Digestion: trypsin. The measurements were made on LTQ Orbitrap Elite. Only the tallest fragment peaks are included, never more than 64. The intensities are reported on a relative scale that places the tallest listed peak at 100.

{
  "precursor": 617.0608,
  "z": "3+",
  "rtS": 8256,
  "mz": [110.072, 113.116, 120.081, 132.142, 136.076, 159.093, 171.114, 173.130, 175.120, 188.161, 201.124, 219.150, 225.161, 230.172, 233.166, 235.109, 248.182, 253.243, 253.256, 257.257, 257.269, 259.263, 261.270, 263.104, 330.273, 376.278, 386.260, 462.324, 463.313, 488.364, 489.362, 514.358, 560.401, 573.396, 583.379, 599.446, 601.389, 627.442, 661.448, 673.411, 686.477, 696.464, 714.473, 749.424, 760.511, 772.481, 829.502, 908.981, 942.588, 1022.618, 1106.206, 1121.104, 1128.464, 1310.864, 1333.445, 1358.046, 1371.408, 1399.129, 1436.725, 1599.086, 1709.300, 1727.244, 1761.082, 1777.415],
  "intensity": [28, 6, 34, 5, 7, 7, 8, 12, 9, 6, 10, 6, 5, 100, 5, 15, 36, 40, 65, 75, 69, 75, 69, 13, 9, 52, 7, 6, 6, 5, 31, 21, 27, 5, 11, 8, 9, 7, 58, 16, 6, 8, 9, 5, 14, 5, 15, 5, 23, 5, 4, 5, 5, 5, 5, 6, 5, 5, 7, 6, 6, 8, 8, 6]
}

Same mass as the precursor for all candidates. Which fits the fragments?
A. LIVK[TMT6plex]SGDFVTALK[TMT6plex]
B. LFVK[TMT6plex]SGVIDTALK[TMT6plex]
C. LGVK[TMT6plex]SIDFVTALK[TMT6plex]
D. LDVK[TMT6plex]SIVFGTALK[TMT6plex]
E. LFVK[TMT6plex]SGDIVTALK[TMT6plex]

Choose C, LGVK[TMT6plex]SIDFVTALK[TMT6plex].

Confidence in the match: 0.99
Peak identities:
* 230.172 = intact tag
* 661.448 = y4+
* 376.278 = y1+
* 120.081 = imm(F)
* 489.362 = y2+
* 560.401 = y3+
* 942.588 = b7+
* 514.358 = internal-GVK[TMT6plex]
* 673.411 = internal-K[TMT6plex]SID
* 760.511 = y5+
* 601.389 = internal-GVK[TMT6plex]S
* 714.473 = b5+
* 696.464 = b5-H2O+
* 599.446 = a4+
* 171.114 = b2+
* 627.442 = b4+
* 686.477 = a5+
* 1022.618 = y7+